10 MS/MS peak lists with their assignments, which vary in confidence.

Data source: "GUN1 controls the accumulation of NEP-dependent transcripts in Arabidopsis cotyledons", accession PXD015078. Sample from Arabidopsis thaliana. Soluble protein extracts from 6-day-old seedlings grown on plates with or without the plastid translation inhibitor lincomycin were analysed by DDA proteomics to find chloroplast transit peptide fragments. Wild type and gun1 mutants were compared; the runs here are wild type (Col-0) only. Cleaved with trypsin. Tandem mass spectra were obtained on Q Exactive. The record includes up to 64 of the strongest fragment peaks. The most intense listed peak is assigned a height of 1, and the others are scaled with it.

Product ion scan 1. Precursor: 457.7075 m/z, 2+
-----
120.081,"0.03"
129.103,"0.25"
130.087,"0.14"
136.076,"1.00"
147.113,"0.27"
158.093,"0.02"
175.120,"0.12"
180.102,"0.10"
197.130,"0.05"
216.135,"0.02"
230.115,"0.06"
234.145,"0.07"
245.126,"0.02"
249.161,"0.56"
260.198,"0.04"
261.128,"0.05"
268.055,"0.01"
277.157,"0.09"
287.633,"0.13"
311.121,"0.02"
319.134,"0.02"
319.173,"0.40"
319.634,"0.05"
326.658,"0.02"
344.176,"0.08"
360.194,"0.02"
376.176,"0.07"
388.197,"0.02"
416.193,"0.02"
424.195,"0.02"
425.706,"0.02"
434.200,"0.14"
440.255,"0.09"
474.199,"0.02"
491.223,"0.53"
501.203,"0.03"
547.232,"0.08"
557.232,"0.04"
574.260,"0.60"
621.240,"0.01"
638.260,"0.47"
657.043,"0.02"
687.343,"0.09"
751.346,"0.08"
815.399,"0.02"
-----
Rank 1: YLM[+15.9949]GN[+0.9840]GSR 99%
Identified fragments:
y1+ 175.120
y3+ 319.173
y4+ 434.200
y5+ 491.223
y6+ 638.260
y6++ 319.634
y7+ 751.346
y7++ 376.176
b2+ 277.157
b3+ 424.195
y1-NH3+ 158.093
y2-NH3+ 245.126
y4-H2O+ 416.193
y5-NH3+ 474.199
y6-CH4SO+ 574.260
y6-NH3+ 621.240
y6-CH4SO++ 287.633
y6-NH3++ 311.121
y7-CH4SO+ 687.343
y7-CH4SO++ 344.176
b3-CH4SO+ 360.194
a2+ 249.161
precursor-CH4SO++ 425.706
internal LM[+15.9949] 261.128
immonium Y 136.076

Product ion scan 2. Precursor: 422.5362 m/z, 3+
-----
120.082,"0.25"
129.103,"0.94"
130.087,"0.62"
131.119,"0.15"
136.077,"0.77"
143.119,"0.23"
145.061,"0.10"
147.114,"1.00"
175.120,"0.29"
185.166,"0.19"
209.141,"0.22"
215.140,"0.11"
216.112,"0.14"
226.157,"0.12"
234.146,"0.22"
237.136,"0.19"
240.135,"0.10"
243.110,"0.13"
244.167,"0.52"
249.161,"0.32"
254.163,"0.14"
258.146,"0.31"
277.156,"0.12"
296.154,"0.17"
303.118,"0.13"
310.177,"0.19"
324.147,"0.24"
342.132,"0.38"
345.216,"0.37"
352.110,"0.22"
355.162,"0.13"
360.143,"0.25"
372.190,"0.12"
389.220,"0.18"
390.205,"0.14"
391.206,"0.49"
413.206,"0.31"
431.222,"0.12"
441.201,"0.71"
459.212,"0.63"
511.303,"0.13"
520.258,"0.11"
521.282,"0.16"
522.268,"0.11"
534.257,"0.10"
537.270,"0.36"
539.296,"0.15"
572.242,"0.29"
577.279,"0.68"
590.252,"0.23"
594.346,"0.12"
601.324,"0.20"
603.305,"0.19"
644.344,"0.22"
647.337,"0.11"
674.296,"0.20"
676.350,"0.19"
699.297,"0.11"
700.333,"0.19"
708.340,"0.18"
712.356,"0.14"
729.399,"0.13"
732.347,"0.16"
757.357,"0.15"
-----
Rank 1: [+27.9949]-HHGVMVGMNQK 80%; alternatively something else 20%
Identified fragments:
y1+ 147.114
y3+ 389.220
y4+ 520.258
y5+ 577.279
y6+ 676.350
b2+ 303.118
b3+ 360.143
b4+ 459.212
b5+ 590.252
y1-H2O+ 129.103
y1-NH3+ 130.087
y2-NH3+ 258.146
y3-NH3+ 372.190
b3-H2O+ 342.132
b4-H2O+ 441.201
b5-H2O+ 572.242

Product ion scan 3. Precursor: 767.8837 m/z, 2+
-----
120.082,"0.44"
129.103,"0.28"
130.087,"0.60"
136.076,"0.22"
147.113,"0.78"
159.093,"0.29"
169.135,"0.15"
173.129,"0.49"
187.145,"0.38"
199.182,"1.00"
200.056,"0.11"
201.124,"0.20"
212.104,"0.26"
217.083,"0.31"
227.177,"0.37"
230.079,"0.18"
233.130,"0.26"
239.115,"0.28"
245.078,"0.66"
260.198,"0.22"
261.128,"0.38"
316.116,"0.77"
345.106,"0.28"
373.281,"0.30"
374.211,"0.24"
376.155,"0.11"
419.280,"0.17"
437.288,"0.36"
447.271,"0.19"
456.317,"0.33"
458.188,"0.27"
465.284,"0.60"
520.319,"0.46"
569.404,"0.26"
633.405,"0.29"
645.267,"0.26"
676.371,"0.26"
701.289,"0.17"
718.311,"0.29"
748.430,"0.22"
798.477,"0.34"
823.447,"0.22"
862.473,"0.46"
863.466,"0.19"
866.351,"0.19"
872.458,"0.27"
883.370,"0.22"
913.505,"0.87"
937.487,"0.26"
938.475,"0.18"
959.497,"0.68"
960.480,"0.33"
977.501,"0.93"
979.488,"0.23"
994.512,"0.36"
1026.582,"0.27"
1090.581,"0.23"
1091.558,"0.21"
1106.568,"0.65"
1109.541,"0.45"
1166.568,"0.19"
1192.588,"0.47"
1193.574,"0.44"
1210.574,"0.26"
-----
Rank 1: DEALFSANAAALAS[+27.9949]R 30%; alternatively something else 70%
Identified fragments:
y9+ 872.458
y10+ 959.497
y11+ 1106.568
b2+ 245.078
b3+ 316.116
a2+ 217.083
immonium F 120.082

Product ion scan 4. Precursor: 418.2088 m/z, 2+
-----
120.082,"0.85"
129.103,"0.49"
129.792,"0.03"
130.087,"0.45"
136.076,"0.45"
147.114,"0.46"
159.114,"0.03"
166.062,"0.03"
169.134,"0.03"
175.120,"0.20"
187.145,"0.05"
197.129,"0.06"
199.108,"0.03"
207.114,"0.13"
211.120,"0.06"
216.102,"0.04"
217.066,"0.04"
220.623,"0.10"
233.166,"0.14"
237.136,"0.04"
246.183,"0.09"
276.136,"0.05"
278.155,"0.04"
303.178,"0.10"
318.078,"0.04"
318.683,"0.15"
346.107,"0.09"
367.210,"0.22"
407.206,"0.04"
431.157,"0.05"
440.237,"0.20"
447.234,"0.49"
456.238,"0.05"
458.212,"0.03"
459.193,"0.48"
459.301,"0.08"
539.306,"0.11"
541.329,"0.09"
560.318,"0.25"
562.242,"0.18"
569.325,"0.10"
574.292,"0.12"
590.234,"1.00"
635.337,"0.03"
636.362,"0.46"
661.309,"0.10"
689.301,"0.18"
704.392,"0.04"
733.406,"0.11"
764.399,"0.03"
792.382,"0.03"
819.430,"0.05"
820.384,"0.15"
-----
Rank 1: M[+15.9949]S[-18.0106]EIMVK 45%; alternatively M[+15.9949]SE[-18.0106]IMVK 45%
Identified fragments (first sequence):
y1+ 147.114
y2+ 246.183
b2+ 217.066
b3+ 346.107
b4+ 459.193
b5+ 590.234
b6+ 689.301
y1-H2O+ 129.103
y1-NH3+ 130.087
a5+ 562.242
a6+ 661.309

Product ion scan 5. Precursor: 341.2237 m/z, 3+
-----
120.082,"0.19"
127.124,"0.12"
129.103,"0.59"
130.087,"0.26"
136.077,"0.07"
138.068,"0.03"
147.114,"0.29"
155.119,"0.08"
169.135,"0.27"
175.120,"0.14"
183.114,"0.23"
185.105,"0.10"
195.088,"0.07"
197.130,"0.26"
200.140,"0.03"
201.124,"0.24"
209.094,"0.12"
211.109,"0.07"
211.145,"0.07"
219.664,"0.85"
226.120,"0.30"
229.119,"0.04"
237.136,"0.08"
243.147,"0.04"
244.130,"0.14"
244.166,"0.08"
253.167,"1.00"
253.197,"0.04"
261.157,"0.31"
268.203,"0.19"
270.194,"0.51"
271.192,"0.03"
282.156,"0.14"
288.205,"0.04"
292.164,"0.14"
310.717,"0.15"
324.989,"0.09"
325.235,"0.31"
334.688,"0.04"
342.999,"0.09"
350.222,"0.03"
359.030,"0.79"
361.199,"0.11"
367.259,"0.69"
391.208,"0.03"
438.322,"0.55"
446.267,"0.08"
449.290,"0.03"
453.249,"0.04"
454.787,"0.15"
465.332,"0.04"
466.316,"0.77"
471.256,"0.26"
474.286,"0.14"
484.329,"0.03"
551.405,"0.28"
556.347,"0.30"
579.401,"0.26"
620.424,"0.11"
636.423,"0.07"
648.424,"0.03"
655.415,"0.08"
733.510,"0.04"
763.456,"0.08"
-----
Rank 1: IRPVLT[-18.0106]VNK 90%
Identified fragments:
y1+ 147.114
y2+ 261.157
y5+ 556.347
y6+ 655.415
y8++ 454.787
b2+ 270.194
b4+ 466.316
b5+ 579.401
y1-H2O+ 129.103
y1-NH3+ 130.087
y2-H2O+ 243.147
y2-NH3+ 244.130
b2-NH3+ 253.167
b3-NH3+ 350.222
b3-H2O++ 175.120
b4-NH3+ 449.290
a4+ 438.322
a5+ 551.405

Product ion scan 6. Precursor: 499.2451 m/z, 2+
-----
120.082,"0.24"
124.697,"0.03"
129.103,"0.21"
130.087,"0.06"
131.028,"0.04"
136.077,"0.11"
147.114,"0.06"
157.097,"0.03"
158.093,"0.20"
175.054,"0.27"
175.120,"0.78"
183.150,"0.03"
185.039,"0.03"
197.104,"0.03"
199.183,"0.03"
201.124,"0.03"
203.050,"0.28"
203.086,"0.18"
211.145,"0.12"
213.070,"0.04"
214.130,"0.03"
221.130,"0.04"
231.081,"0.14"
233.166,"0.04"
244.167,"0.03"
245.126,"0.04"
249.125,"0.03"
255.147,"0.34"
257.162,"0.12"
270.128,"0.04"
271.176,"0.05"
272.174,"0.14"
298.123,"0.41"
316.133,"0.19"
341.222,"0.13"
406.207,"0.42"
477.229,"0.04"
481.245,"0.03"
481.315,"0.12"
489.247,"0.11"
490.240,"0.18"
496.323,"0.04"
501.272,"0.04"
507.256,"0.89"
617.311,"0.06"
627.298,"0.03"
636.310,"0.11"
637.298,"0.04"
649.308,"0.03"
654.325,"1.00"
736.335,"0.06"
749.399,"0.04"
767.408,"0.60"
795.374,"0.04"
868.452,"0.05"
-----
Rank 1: M[+15.9949]T[-18.0106]LFTGSSR 90%
Identified fragments:
y1+ 175.120
y4+ 406.207
y5+ 507.256
y6+ 654.325
y7+ 767.408
b2+ 231.081
b6+ 649.308
b7+ 736.335
y1-NH3+ 158.093
y2-NH3+ 245.126
y5-H2O+ 489.247
y6-H2O+ 636.310
y6-NH3+ 637.298
y7-H2O+ 749.399
b2-H2O+ 213.070
a2+ 203.086
precursor-H2O++ 490.240
internal FT-CO 221.130
internal FT 249.125
immonium F 120.082

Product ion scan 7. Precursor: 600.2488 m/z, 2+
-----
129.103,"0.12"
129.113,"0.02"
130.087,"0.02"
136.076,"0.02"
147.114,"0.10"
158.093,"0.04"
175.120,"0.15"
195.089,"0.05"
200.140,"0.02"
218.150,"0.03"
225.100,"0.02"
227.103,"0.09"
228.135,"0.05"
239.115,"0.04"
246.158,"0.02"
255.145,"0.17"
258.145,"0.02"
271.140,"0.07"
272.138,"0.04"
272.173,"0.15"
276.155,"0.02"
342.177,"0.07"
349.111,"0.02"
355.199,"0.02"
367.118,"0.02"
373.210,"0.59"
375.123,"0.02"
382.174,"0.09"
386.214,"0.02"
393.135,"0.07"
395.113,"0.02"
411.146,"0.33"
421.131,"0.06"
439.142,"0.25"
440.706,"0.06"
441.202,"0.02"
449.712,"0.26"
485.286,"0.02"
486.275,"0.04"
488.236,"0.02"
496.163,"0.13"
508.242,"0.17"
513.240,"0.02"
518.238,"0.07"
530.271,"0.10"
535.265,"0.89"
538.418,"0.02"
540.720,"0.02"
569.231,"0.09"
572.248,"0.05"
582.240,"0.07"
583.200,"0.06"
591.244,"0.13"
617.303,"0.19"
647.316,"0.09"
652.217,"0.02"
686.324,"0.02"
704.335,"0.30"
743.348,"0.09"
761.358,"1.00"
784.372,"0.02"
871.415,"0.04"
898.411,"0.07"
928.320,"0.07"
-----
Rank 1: C[+39.9949]GTHGSSGSNPR 70%; alternatively something else 30%
Identified fragments:
y1+ 175.120
y2+ 272.173
y3+ 386.214
y5+ 530.271
y6+ 617.303
y7+ 704.335
y8+ 761.358
y9+ 898.411
y9++ 449.712
b4+ 439.142
b5+ 496.163
b6+ 583.200
b10+ 928.320
y1-NH3+ 158.093
y2-NH3+ 255.145
y5-NH3+ 513.240
y7-H2O+ 686.324
y8-H2O+ 743.348
y9-H2O++ 440.706
y9-NH3++ 441.202
b4-H2O+ 421.131
b7-H2O+ 652.217
a4+ 411.146
precursor-H2O++ 591.244
internal HG 195.089
internal TH 239.115
immonium R 129.113

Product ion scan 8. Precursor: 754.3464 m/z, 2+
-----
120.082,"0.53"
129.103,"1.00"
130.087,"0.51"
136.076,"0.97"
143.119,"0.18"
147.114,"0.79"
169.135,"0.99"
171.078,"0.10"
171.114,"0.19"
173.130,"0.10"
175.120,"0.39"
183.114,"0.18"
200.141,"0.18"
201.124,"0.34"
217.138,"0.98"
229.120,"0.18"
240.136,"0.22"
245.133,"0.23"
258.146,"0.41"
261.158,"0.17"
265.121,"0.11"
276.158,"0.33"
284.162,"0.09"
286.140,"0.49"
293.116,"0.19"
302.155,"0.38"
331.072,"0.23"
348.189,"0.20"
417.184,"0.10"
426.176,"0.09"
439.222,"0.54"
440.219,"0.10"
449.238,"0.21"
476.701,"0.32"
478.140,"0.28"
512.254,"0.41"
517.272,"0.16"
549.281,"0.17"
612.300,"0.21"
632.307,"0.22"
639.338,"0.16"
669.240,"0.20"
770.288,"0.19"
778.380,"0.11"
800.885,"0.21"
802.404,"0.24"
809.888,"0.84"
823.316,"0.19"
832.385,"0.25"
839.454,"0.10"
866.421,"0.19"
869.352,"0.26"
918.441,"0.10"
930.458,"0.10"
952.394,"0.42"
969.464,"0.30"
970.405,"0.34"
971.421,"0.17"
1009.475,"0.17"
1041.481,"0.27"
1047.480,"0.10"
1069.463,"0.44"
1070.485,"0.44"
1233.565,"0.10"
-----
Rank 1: M[+15.9949]D[-18.0106]NFYTVTVYEK 80%; alternatively something else 20%
Identified fragments:
y1+ 147.114
y2+ 276.158
y3+ 439.222
y5+ 639.338
y7+ 839.454
b5+ 669.240
b6+ 770.288
b7+ 869.352
b8+ 970.405
b9+ 1069.463
y1-H2O+ 129.103
y1-NH3+ 130.087
y2-H2O+ 258.146
b8-H2O+ 952.394
a9+ 1041.481
immonium F 120.082
immonium Y 136.076

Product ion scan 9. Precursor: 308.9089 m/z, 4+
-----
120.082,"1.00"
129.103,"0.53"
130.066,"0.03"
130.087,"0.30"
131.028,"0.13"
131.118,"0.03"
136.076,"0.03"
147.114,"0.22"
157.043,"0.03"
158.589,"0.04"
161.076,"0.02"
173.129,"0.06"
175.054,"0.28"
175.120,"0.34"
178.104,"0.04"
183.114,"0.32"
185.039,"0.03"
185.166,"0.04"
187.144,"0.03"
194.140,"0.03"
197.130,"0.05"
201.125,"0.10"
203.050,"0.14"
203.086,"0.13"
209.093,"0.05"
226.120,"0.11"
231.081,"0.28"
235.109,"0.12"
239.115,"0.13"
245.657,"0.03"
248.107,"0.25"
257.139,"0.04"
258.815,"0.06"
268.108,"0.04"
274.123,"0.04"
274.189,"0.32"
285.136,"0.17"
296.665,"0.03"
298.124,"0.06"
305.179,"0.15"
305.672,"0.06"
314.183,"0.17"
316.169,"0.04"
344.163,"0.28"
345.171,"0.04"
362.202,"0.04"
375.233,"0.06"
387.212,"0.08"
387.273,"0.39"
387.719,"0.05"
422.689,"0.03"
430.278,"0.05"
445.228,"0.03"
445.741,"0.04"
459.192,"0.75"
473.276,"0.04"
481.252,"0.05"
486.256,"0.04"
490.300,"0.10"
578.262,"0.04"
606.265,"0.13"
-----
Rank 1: M[+15.9949]T[-18.0106]LDFHTNKK 75%; alternatively M[+15.9949]TLD[-18.0106]FHTNKK 15%
Identified fragments (first sequence):
y1+ 147.114
y4+ 490.300
y4++ 245.657
y5++ 314.183
y6++ 387.719
y6+++ 258.815
y7++ 445.228
b2+ 231.081
b3+ 344.163
b4+ 459.192
b5+ 606.265
b7++ 422.689
y1-H2O+ 129.103
y1-NH3+ 130.087
y4-NH3+ 473.276
y5-H2O++ 305.179
y5-NH3++ 305.672
a2+ 203.086
a3+ 316.169
internal T[-18.0106]L 197.130
internal HT 239.115
internal FH-CO 257.139
internal FH 285.136
internal HTNK 481.252
immonium F 120.082

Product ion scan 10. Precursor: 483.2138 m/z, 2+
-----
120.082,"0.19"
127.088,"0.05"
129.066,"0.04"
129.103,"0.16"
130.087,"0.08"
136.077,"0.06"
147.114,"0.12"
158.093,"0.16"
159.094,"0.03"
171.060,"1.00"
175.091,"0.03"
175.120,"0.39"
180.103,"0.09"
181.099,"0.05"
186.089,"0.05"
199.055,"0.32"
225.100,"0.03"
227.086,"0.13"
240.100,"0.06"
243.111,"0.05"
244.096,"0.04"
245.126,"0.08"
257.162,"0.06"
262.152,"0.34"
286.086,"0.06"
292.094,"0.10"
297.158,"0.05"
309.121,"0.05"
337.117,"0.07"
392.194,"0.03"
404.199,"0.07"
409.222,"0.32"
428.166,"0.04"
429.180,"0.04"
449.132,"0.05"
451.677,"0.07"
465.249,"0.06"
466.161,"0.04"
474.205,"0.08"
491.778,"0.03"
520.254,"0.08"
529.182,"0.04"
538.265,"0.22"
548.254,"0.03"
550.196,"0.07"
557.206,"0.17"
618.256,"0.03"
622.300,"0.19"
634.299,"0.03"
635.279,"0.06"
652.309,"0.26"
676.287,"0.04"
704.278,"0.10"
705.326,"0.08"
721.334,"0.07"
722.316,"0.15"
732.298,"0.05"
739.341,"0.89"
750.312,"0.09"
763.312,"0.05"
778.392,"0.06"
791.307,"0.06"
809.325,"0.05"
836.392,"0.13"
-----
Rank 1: unassigned